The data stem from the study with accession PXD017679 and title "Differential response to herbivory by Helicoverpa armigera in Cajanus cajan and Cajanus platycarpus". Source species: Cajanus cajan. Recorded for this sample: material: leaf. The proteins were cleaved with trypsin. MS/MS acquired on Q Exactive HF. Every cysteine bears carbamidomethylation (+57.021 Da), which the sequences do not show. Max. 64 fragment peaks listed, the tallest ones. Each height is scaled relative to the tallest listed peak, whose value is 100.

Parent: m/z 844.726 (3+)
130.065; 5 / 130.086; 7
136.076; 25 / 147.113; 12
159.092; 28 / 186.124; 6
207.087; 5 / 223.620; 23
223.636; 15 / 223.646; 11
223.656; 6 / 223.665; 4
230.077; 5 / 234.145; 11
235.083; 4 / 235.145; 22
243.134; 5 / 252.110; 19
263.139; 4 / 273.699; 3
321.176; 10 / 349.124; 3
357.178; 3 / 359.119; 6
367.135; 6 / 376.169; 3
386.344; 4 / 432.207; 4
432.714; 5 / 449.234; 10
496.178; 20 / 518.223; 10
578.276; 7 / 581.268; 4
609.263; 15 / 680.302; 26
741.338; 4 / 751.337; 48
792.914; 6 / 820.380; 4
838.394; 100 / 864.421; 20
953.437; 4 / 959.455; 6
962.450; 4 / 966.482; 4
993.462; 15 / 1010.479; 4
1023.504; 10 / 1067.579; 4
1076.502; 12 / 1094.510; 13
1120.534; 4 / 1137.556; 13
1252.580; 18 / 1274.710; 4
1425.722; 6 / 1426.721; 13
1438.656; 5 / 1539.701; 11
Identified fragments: [(147.113, "y1+ +K"), (234.145, "y2+ +S"), (321.176, "y3+ +S"), (449.234, "y4+ +Q"), (578.276, "y5+ +E"), (741.338, "y6+ +Y"), (838.394, "y7+ +P"), (966.482, "y8+ +K"), (1023.504, "y9+ +G"), (1137.556, "y10+ +N"), (1252.580, "y11+ +D"), (1438.656, "y12+ +W"), (1539.701, "y13+ +T"), (962.450, "y17++"), (252.110, "b2+ +HN"), (367.135, "b3+ +D"), (496.178, "b4+ +E"), (609.263, "b5+ +I"), (680.302, "b6+ +A"), (751.337, "b7+ +A"), (376.169, "b7++"), (864.421, "b8+ +L"), (432.714, "b8++"), (993.462, "b9+ +E"), (1094.510, "b10+ +T"), (130.086, "y1-NH3+"), (432.207, "y4-NH3+"), (820.380, "y7-H2O+"), (1120.534, "y10-NH3+"), (1010.479, "y18-NH3++"), (235.083, "b2-NH3+"), (349.124, "b3-H2O+"), (1076.502, "b10-H2O+"), (581.268, "a5+"), (186.124, "GK internal"), (230.077, "ND internal"), (243.134, "EI internal"), (359.119, "NDE internal"), (518.223, "PYEQ internal"), (136.076, "Y immonium"), (159.092, "W immonium")]
Hits:
- HNDEIAALETWDNGKPYEQSSK	0.99
Modifications: none
Elemental formula: C109H162N30O40
Explained intensity: 78%
Backbone bonds with an ion: 20 of 21
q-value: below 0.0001